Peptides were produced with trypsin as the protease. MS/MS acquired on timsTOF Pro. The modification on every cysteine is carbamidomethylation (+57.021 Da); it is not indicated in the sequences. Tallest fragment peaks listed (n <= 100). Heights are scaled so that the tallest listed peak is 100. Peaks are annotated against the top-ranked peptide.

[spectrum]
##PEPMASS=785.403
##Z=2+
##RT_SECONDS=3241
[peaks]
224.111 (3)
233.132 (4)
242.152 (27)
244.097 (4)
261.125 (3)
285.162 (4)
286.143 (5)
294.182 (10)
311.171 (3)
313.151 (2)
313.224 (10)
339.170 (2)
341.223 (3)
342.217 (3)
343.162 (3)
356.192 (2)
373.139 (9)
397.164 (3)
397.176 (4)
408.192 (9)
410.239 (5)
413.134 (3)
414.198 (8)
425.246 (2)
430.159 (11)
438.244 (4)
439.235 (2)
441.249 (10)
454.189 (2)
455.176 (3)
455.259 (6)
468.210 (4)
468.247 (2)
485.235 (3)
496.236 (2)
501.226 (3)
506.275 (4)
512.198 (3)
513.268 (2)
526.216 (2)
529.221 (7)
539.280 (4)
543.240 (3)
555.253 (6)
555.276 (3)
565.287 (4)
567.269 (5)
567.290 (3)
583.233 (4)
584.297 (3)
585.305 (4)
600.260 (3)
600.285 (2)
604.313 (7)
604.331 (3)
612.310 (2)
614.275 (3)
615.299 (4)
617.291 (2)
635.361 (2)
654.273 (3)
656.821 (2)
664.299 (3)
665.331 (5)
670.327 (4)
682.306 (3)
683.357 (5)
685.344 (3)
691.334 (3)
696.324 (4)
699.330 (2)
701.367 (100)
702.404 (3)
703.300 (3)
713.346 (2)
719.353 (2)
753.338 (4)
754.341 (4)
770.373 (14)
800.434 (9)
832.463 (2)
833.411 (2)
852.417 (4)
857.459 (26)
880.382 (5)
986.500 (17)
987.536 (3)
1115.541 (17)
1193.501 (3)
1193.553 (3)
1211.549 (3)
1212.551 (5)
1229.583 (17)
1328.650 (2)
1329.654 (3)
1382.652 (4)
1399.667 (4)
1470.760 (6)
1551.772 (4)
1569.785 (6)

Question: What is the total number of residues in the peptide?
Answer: Residues: 14.

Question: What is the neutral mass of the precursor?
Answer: 1568.791 Da, which is the difference m/z − 1.00728 multiplied by 2.

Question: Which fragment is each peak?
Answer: 242.152 b3, 261.125 internal PY, 294.182 y2, 313.224 a4, 341.223 b4, 343.162 internal VNE, 373.139 internal NEE, 408.192 internal PYF, 414.198 internal AVNE, 430.159 internal NEEG, 441.249 y3, 455.259 b5, 485.235 y8-NH3++, 584.297 b6, 604.313 y4, 615.299 y10++, 691.334 y12-H2O++, 696.324 b7-NH3, 701.367 y5, 713.346 b7, 753.338 b8-NH3, 770.373 b8, 800.434 y6, 852.417 b9-NH3, 857.459 y7, 986.500 y8, 1115.541 y9, 1212.551 y10-NH3, 1229.583 y10, 1328.650 y11, 1329.654 y11 isotope, 1382.652 y12-NH3

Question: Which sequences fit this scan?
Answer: AVAVNEEGVPYFFK [99%]